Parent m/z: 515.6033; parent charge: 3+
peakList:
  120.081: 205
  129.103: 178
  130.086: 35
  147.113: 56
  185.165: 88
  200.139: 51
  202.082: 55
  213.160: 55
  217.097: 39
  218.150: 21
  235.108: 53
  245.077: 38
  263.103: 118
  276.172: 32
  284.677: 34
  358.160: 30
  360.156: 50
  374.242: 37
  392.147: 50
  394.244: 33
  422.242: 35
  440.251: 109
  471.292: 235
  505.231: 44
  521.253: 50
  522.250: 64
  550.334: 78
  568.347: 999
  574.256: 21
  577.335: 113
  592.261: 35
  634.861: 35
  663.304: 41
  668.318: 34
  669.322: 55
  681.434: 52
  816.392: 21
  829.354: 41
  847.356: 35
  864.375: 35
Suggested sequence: FDELSASNLPPNLK [0.99]
Modifications: none; Theoretical neutral mass: 1543.7882 Da; Precursor mass error: -0.1 ppm; Matched intensity: 75%; Bonds covered: 10 of 13; Organism: Homo sapiens; Observed mass: 1543.788 Da; Order not shown by the fragments: F1-D2, S7-N8, N12-L13
Peaks accounted for: y(1) (147.113); y(3) (374.242); y(4) (471.292); y(5) (568.347); y(5)^2+ (284.677); y(6) (681.434); y(11)^2+ (577.335); b(2) (263.103); b(3) (392.147); b(4) (505.231); b(5) (592.261); b(6) (663.304); b(8) (864.375); y(1)-18 (129.103); y(1)-17 (130.086); b(5)-18 (574.256); b(8)-17 (847.356); a(2) (235.108); internal SN (202.082); internal DE (245.077); internal DEL (358.160); internal NLPP (422.242); imm F (120.081)

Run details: The biological material was derived from Homo sapiens. The digest was prepared with trypsin. Peptide fragmentation: HCD.